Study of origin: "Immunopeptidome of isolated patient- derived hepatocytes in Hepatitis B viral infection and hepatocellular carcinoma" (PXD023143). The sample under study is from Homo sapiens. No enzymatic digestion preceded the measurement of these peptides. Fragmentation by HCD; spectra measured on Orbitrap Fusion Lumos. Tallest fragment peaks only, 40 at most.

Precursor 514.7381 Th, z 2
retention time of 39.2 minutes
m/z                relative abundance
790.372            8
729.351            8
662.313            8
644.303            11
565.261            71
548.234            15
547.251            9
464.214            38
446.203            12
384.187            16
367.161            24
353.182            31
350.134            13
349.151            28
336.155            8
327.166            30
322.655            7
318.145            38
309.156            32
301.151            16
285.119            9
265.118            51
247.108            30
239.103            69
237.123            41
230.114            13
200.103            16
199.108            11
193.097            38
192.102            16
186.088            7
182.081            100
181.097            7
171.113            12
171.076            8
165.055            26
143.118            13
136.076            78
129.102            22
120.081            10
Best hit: YTAQPTQGY, 99%
Modifications: none
Calculated mass: 1027.4611 Da
Organism: Homo sapiens
Observed mass: 1027.462 Da
Peaks accounted for:
imm. Y	136.076
internal-PT-28	171.113
internal-PT-18	181.097
y1	182.081
internal-QG	186.088
internal-PT	199.108
internal-AQ	200.103
internal-TQ	230.114
a2	237.123
y2	239.103
b2-18	247.108
b2	265.118
internal-TAQ	301.151
internal-QPT-18	309.156
b3-18	318.145
internal-QPT	327.166
b3	336.155
y3-18	349.151
y3-17	350.134
y3	367.161
internal-PTQG	384.187
b4-18	446.203
b4	464.214
y5-18	547.251
y5-17	548.234
y5	565.261
b6-18	644.303
b6	662.313
b7	790.372